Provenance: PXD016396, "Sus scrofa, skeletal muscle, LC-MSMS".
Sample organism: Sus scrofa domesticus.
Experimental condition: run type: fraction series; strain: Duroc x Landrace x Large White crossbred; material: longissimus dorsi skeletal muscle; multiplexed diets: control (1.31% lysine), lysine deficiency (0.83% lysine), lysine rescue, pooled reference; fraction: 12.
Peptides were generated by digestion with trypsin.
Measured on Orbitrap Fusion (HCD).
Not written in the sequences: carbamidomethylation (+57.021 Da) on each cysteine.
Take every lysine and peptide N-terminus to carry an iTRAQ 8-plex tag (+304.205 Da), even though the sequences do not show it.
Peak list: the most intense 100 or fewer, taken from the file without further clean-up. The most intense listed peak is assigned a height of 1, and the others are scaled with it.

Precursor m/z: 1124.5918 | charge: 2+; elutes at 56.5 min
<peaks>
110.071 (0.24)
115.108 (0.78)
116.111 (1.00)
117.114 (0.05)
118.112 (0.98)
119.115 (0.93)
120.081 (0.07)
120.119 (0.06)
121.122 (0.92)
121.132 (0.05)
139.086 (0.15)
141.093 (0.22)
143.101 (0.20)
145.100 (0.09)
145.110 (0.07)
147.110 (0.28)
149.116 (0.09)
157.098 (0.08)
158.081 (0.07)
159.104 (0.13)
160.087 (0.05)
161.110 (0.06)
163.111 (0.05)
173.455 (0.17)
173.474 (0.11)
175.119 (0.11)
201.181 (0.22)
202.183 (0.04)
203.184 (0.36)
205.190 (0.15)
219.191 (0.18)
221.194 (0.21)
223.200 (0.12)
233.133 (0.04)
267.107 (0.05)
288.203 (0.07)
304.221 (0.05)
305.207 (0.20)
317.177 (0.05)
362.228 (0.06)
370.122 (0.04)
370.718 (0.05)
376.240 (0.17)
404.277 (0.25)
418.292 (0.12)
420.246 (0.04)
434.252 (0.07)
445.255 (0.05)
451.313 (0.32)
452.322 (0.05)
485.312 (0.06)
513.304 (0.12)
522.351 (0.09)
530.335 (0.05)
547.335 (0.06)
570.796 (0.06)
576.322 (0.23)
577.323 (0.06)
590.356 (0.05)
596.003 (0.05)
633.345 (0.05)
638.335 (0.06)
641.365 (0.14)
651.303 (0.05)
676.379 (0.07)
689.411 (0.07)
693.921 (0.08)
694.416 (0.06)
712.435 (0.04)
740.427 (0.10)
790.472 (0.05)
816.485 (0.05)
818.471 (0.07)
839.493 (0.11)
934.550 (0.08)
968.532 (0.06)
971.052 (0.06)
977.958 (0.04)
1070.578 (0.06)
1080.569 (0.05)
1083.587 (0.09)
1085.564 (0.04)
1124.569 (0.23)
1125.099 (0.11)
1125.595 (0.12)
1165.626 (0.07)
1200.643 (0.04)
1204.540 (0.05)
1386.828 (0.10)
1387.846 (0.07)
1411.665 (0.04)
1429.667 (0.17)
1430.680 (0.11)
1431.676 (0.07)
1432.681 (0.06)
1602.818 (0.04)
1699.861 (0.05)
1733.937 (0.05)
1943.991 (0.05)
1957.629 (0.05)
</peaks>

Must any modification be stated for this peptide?
No modification to report.

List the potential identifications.
AHQVVEDGYEFFAK [99%]

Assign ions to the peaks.
ion	m/z
imm(H)	110.071
reporter ion	115.108
reporter ion	116.111
reporter ion	117.114
reporter ion	118.112
reporter ion	119.115
reporter ion	120.119
reporter ion	121.122
intact tag	305.207
b1	376.240
y1	451.313
a2	485.312
b2	513.304
y2	522.351
b8^2	570.796
b3	641.365
a4	712.435
b4	740.427
y4	816.485
b5	839.493
b6	968.532
b7	1083.587
y7	1165.626